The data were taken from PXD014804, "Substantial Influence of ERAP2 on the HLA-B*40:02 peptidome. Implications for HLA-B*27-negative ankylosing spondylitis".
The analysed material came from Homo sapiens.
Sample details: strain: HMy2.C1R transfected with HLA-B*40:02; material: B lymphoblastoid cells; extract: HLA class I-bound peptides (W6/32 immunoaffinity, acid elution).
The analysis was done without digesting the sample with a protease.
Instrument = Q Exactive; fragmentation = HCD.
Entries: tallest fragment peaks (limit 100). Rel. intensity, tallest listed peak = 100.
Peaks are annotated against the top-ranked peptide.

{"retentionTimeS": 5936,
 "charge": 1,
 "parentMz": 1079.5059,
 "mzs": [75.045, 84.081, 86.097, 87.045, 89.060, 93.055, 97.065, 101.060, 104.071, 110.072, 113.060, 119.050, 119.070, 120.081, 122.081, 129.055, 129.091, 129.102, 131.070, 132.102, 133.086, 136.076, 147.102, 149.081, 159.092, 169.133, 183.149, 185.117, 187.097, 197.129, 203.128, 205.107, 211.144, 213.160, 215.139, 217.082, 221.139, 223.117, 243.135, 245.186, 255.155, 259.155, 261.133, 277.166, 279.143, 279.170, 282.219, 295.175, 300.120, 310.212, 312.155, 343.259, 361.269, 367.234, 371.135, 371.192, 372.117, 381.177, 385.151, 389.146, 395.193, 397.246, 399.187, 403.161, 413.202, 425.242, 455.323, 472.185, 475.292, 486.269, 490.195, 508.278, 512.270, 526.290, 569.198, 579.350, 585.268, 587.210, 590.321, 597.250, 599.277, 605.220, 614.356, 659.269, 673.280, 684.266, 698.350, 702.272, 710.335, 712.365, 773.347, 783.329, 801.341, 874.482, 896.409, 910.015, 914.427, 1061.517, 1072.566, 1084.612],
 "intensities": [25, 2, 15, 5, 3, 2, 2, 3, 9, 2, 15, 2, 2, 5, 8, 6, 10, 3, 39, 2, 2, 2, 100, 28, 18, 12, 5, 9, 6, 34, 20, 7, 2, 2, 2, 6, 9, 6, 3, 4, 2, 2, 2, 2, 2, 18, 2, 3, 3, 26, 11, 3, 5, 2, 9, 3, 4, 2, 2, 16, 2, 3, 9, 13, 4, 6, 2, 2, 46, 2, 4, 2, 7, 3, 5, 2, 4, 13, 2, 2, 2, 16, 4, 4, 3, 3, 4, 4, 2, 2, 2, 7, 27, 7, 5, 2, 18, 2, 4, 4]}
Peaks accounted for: 279.170: y2 +IF; 475.292: y4 +PV; 590.321: y5 +D; 217.082: b2 +SE; 403.161: b3 +W; 490.195: b4 +S; 605.220: b5 +D; 702.272: b6 +P; 801.341: b7 +V; 914.427: b8 +I; 472.185: b4-H2O; 587.210: b5-H2O; 684.266: b6-H2O; 783.329: b7-H2O; 896.409: b8-H2O; 773.347: a7; 300.120: internal SDP; 310.212: internal PVI; 312.155: internal DPV; 371.135: internal WSD-H2O; 389.146: internal WSD; 399.187: internal SDPV; 425.242: internal DPVI; 86.097: L/I immonium; 120.081: F immonium; 159.092: W immonium
Leading candidate: SEWSDPVIF, 99%
Precursor error: +1.4 ppm
Organism: Homo sapiens
Observed mass: 1078.499 Da